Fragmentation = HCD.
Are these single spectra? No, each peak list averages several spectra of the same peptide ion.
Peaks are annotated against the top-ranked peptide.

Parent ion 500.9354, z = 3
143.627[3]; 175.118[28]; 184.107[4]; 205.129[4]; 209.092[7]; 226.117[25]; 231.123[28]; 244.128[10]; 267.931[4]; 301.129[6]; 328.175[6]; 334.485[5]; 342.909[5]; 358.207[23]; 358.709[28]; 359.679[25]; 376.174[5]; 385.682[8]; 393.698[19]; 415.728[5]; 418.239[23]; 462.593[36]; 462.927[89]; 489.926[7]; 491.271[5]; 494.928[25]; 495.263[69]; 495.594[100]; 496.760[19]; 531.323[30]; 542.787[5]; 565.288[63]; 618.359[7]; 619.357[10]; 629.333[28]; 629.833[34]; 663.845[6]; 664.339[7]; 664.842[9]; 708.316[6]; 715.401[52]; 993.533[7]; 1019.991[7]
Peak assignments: y1 = 175.12, b2-H2O = 226.12, b2 = 244.13, internal HY = 301.13, y6++ = 358.21, b6++ = 393.70, y3 = 418.24, y11+++ = 462.59, b4-H2O = 491.27, p-H2O+++ = 494.93, p-NH3+++ = 495.26, p-NH3+++ iso1 = 495.59, y8++ = 496.76, y4 = 531.32, y9++ = 565.29, y5 = 618.36, y10++ = 629.33, y10++ iso1 = 629.83, b11++ = 663.85, b11++ iso1 = 664.34, b11++ iso2 = 664.84, y6 = 715.40
Peptide matches:
  DKKHYNPSLKDR (99%)
Modifications: none; Share of listed intensity explained: 70%; Order not fixed by the main ion series: Y5-N6, K10-D11